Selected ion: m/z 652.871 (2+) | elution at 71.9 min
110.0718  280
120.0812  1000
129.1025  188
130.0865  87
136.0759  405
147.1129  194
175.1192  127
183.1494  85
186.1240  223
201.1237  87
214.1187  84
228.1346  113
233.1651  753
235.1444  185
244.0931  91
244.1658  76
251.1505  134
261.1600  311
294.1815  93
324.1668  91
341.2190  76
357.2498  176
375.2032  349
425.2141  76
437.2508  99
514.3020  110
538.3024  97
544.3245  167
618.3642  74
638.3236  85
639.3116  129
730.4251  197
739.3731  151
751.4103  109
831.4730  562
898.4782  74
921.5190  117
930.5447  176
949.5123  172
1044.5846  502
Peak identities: 147.1129 [y1 +K]; 294.1815 [y2 +F]; 544.3245 [y4 +HL]; 730.4251 [y6 +SV]; 831.4730 [y7 +T]; 930.5447 [y8 +V]; 1044.5846 [y9 +N]; 261.1600 [b2 +FL]; 375.2032 [b3 +N]; 898.4782 [b8]; 129.1025 [y1-18]; 130.0865 [y1-17]; 233.1651 [a2]; 186.1240 [NV-28 internal]; 201.1237 [VT internal]; 214.1187 [NV internal]; 228.1346 [LN internal]; 251.1505 [HL internal]; 324.1668 [SVH internal]; 425.2141 [TSVH internal]; 437.2508 [SVHL internal]; 110.0718 [immonium H]; 120.0812 [immonium F]
Suggested sequence: FLNVTSVHLFK 99%
Elemental formula: C63H97N15O15
Monoisotopic mass: 1303.7289 Da
Cleavages seen: 8 of 10
Protein match: Coagulation factor XIII A chain (F13A1, P00488)
Location: 45-55
Species: Homo sapiens
Neutral mass: 1303.727 Da
Stretches of unproven order: F1-L2, S6-V7

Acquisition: Sampled organism(s): Homo sapiens. The sample: material: kidney tissue; method: LC-MS/MS, Q Exactive HF. Dissociation method: HCD.